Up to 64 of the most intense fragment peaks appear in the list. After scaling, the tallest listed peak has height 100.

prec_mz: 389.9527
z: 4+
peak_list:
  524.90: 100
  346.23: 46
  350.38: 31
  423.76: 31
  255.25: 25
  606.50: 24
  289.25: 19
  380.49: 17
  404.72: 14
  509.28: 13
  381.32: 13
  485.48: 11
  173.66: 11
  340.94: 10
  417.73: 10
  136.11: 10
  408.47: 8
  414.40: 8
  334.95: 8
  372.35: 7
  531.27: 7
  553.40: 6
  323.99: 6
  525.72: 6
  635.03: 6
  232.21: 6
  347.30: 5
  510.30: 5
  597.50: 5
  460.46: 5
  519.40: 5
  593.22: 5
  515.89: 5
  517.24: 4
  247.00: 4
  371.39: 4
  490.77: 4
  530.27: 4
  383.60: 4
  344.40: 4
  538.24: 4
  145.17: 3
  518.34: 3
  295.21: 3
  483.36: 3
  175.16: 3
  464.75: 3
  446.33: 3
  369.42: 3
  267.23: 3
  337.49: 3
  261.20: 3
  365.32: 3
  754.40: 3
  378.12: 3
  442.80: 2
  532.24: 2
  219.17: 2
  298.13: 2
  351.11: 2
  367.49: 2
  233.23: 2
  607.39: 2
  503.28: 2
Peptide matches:
- FFKDGKPVEYGGGR (0.99)
Mods: none
Elemental formula: C72H105N19O20
Precursor mass error: +2.2 ppm
Bond coverage: 8 of 13
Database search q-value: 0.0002
Residues whose order the peaks leave open: K3-D4, G5-K6, P7-E9
Peak annotations:
y1	175.16
y2	232.21
y3	289.25
y4	346.23
y4(2+)	173.66
y5	509.28
y5(2+)	255.25
y8(2+)	417.73
y10(3+)	340.94
b2	295.21
b4	538.24
b9(2+)	524.90
b9(3+)	350.38
b10(2+)	606.50
b10(3+)	404.72
b11(3+)	423.76
a2	267.23
imm(Y)	136.11

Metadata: The sample material stems from Magallana gigas. Conditions of this sample: material: gill mitochondria; extract: phosphoprotein-enriched mitochondrial proteins. The proteins had been digested by trypsin. Fragment masses are of low resolution, good to about 0.5 m/z.